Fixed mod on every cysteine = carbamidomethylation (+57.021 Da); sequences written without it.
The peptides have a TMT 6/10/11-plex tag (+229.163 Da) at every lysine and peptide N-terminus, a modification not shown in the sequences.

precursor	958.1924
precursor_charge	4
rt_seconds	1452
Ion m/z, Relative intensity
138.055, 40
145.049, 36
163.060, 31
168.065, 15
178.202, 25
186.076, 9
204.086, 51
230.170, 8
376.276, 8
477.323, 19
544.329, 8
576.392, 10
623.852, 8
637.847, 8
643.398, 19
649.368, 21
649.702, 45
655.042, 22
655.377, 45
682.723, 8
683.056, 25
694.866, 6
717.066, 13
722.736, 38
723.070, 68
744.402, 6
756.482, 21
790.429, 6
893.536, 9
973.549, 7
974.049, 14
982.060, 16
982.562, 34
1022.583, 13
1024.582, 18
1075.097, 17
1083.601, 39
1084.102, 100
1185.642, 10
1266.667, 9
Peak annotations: 376.276 y1; 477.323 y2; 576.392 y3; 544.329 b3; 643.398 b4; 756.482 b5; 893.536 b6; 1022.583 b7; 138.055 oxonium HexNAc fragment; 168.065 oxonium HexNAc-2H2O; 186.076 oxonium HexNAc-H2O; 204.086 oxonium HexNAc; 655.042 Y0 3+; 722.736 Y1 3+; 790.429 Y2 3+; 982.060 Y0 2+; 1083.601 Y1 2+; 230.170 intact tag; 655.377 Y0 3+ 13C; 723.070 Y1 3+ 13C; 982.562 Y0 2+ 13C; 1084.102 Y1 2+ 13C
ID: VSQVLHEGGHN(+1864.63)VTK selected as M+2
Reliability: high
Modifications: an N-glycan of composition HexNAc2Hex9 on N11
Matched intensity: 66%
Observed mass: 3828.740 Da (M+2 peak)

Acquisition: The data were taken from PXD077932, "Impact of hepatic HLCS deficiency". The sample under study is from Mus musculus. Sample details: run type: fraction series; material: liver; genotype: Hlcs floxed; time: 24 h fasted; tmt mix: eGFP-injected control and iCre-injected Hlcs liver knockout; fraction: 2. enzyme=trypsin. Instrument used: Orbitrap Fusion Lumos. Fragmentation used: HCD.